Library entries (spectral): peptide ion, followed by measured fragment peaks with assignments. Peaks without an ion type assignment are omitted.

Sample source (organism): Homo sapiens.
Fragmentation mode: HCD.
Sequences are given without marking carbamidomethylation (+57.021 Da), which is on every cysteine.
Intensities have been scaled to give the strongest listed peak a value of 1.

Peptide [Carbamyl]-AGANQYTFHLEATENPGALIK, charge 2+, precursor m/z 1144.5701
<peaks>
129.102; 0.32 (y1-H2O)
147.113; 0.55 (y1)
155.082; 0.19 (int(PG))
172.071; 0.25 (b2)
226.119; 0.63 (int(PGA))
243.109; 0.48 (b3)
260.197; 0.48 (y2)
314.146; 0.24 (int(ANQ))
339.203; 0.44 (int(PGAL))
357.153; 0.15 (b4)
373.281; 0.32 (y3)
452.286; 0.18 (int(PGALI))
485.210; 0.41 (b5)
501.339; 0.14 (y5)
598.393; 1.00 (y6)
648.275; 0.18 (b6)
712.439; 0.27 (y7)
731.316; 0.14 (b7-H2O)
841.484; 0.19 (y8)
914.413; 0.14 (b17-NH3(2+))
1013.573; 0.23 (y10)
1033.458; 0.23 (b9)
1142.612; 0.26 (y11)
1255.706; 0.27 (y12)
1275.591; 0.21 (b11)
1346.632; 0.18 (b12)
1392.772; 0.26 (y13)
1539.839; 0.20 (y14)
1576.719; 0.24 (b14)
1640.893; 0.16 (y15)
1641.889; 0.18 (y15 isotope)
1690.747; 0.36 (b15)
1803.940; 0.15 (y16)
</peaks>
Assignment confidence: 0.99